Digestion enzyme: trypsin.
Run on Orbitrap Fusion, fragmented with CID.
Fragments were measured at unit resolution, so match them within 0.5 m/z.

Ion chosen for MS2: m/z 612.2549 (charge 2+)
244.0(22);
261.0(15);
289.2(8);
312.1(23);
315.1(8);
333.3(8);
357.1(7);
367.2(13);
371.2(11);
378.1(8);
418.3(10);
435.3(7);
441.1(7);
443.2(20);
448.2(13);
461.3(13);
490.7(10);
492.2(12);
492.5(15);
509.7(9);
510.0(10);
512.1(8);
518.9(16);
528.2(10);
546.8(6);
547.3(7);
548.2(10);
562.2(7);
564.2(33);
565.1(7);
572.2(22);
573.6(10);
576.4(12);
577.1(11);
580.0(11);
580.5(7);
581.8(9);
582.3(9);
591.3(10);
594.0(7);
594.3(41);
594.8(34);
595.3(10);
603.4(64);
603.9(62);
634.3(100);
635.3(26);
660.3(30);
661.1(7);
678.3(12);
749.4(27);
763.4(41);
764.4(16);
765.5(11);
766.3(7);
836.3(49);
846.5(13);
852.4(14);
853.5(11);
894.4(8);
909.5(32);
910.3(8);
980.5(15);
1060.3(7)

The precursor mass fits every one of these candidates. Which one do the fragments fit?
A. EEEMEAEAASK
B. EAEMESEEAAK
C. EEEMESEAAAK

Option: B; peptide: EAEMESEEAAK. How many b and y ions does each candidate match? 5 for A, 10 for B and 6 for C.

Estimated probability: 99%
Labelled peaks:
y3+	289.2
y4+	418.3
y5+	547.3
y6+	634.3
y7+	763.4
y8+	894.4
b4+	461.3
b3-H2O+	312.1
b4-H2O+	443.2
b5-H2O+	572.2
a5+	562.2
prec-H2O++	603.4
y6+ iso1	635.3
y7+ iso1	764.4